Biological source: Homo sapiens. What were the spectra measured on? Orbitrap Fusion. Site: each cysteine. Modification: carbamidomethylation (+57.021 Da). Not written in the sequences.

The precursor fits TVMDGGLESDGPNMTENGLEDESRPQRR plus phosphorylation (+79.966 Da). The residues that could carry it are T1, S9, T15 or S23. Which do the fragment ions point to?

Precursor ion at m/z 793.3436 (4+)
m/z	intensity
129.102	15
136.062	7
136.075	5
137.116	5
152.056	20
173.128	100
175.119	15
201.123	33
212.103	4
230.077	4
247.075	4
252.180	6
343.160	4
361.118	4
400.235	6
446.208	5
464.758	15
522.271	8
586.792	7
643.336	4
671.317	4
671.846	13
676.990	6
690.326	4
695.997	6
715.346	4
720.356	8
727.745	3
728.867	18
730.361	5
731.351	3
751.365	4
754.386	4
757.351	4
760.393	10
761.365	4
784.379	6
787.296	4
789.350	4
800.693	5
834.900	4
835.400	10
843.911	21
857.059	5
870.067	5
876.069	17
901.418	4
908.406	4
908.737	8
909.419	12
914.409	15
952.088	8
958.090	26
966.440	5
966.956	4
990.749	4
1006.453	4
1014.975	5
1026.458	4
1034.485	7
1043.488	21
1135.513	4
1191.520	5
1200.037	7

The signal assigned to y18^3 at 695.997, y14^2 at 843.911 and y18^2 at 1043.488 is compatible with S9 and not with T15. Localization to S9 is in line with b2 at 201.123, y24^3 at 908.737 and y26^3 at 990.749; localization to T1 is not. Placement on S9 fits y12^2 at 728.867, y14^2 at 843.911 and y18^2 at 1043.488; placement on S23 does not. Modified at S9: TVMDGGLES[Phospho]DGPNMTENGLEDESRPQRR.

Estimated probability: 99%
What each peak is:
173.128 a2
175.119 y1
201.123 b2
212.103 internal PN
230.077 internal DGG
247.075 internal MD
343.160 internal DGGL
361.118 internal MDGG
400.235 y6^2
464.758 y7^2
522.271 y8^2
586.792 y9^2
643.336 y10^2
671.846 y11^2
676.990 y17^3
695.997 y18^3
720.356 y12-NH3^2
728.867 y12^2
784.379 y13-H2O^2
834.900 y14-H2O^2
835.400 y14-NH3^2
843.911 y14^2
908.737 y24^3
990.749 y26^3
1014.975 y17^2
1034.485 y18-H2O^2
1043.488 y18^2
1135.513 y20-H3PO4^2
1200.037 y21-H3PO4^2